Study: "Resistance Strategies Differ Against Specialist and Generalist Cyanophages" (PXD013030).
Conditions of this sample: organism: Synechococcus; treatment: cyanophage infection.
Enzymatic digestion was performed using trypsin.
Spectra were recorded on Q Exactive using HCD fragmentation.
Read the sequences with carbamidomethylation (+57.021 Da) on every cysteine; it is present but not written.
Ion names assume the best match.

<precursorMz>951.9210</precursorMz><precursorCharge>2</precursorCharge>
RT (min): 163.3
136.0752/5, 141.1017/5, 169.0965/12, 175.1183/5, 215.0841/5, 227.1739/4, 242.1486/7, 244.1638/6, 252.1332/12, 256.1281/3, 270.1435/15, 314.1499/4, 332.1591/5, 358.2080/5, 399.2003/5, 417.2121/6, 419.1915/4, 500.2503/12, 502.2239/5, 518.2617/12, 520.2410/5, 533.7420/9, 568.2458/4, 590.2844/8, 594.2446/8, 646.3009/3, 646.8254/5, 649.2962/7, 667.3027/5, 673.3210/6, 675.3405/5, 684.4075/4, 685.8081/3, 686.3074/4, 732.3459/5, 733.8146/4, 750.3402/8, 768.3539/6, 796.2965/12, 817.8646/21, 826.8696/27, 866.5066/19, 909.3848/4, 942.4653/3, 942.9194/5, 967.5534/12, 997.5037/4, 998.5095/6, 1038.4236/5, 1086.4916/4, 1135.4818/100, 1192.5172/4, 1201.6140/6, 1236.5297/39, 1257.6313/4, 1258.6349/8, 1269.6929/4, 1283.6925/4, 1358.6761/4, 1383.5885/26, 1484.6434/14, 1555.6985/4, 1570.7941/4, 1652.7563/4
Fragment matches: 175.1183 (y1 +R); 594.2446 (y4 +QMC); 796.2965 (y6 +SD); 909.3848 (y7 +I); 1038.4236 (y8 +E); 1135.4818 (y9 +P); 568.2458 (y9^2+); 1236.5297 (y10 +T); 1383.5885 (y11 +F); 1484.6434 (y12 +T); 1555.6985 (y13 +A); 1652.7563 (y14 +P); 826.8696 (y14^2+); 419.1915 (b4); 520.2410 (b5 +T); 667.3027 (b6 +F); 768.3539 (b7 +T); 733.8146 (y12-H2O^2+); 817.8646 (y14-H2O^2+); 502.2239 (b5-H2O); 649.2962 (b6-H2O); 750.3402 (b7-H2O); 942.9194 (parent-H2O^2+); 141.1017 (internal PA-CO); 169.0965 (internal PA); 252.1332 (internal PAT-H2O); 256.1281 (internal SPA); 270.1435 (internal PAT); 417.2121 (internal PATF); 518.2617 (internal PATFT); 136.0752 (Y immonium)
Peptide: YSPATFTPEISDQMCR
How sure: 0.99
Intensity explained: 68%; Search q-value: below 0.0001; Measured neutral mass: 1901.827 Da